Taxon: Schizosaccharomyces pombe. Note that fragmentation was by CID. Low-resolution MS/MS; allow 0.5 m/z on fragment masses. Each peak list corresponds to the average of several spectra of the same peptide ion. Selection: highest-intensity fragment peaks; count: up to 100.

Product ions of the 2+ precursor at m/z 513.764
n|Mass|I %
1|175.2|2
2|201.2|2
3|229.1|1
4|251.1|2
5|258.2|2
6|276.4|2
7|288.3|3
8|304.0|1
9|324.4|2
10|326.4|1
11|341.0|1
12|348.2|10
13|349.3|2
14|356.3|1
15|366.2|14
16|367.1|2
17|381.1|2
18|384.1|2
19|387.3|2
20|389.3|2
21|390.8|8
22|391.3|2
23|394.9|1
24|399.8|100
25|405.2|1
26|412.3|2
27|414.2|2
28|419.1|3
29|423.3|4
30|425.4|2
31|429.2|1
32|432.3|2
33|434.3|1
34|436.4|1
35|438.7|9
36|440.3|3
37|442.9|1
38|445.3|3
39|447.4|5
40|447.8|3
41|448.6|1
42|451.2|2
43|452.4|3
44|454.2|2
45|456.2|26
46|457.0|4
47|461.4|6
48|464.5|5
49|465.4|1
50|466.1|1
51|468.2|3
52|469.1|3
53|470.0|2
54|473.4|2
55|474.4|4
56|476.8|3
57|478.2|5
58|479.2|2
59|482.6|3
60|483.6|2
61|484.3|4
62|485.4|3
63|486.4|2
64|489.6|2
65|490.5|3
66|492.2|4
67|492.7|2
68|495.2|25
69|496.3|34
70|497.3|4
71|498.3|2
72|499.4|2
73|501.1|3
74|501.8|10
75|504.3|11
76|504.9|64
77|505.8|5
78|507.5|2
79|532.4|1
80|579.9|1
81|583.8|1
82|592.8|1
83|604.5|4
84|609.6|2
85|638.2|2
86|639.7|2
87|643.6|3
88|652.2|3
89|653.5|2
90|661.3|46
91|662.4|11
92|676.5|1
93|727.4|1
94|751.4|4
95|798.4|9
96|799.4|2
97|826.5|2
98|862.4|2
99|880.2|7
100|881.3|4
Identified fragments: 661.3 y6, 798.4 y7 +H, 399.8 y7++, 456.2 y8++ +L, 366.2 b3 +DLH, 423.3 b4 +G, 638.2 b6 +TN, 751.4 b7 +L, 258.2 y2-H2O, 390.8 y7-H2O++, 348.2 b3-H2O, 496.3 a5, 504.9 precursor-H2O++, 367.1 b3 M+1, 662.4 y6 M+1, 799.4 y7 M+1
First choice: DLHGTNLEK
Certainty: 0.99
Modified residues: none
Elemental formula: C43H71N13O16
Theoretical neutral mass: 1025.5142 Da
Explained intensity: 58%
Organism: Schizosaccharomyces pombe